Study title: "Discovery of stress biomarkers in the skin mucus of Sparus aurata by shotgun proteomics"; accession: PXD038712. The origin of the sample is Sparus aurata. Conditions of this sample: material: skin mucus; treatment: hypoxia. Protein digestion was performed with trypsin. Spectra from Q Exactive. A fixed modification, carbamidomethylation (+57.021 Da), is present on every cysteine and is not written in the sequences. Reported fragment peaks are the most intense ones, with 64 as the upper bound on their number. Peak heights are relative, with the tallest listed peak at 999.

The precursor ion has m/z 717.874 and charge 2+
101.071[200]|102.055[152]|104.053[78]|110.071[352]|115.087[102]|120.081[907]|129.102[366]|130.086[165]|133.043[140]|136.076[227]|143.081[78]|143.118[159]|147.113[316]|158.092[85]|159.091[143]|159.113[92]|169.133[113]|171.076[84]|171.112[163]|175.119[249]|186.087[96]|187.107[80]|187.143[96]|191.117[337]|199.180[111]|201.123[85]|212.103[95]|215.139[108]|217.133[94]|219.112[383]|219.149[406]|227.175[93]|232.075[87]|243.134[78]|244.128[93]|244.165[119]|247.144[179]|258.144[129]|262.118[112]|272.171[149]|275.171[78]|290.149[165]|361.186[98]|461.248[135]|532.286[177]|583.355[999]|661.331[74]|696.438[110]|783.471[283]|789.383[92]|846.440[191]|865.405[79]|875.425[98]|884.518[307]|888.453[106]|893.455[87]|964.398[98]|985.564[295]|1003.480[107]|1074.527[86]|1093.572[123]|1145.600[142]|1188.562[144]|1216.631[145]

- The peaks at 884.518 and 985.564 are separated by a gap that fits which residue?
  The two peaks differ by 101.046; this matches threonine (T), residue mass 101.048.

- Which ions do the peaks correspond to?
  y1+ = 175.119, y2+ = 272.171, y5+ = 583.355, y6+ = 696.438, y7+ = 783.471, y8+ = 884.518, y9+ = 985.564, y10+ = 1145.600, y11+ = 1216.631, b2+ = 219.112, b3+ = 290.149, y1-NH3+ = 158.092, a2+ = 191.117, internal LT-CO = 187.143, internal SI = 201.123, internal LT = 215.139, internal AC = 232.075, immonium F = 120.081, immonium C(cam) = 133.043

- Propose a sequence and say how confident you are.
  * AFACTTSIPLTPR (prob. 0.99)

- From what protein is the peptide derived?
  VRK serine/threonine kinase 3 (vrk3, A0A671YKY3), residues 77 to 89.

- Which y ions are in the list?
  y1, y2, y5, y6, y7, y8, y9, y10 and y11.

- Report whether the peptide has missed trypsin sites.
  Count: 0.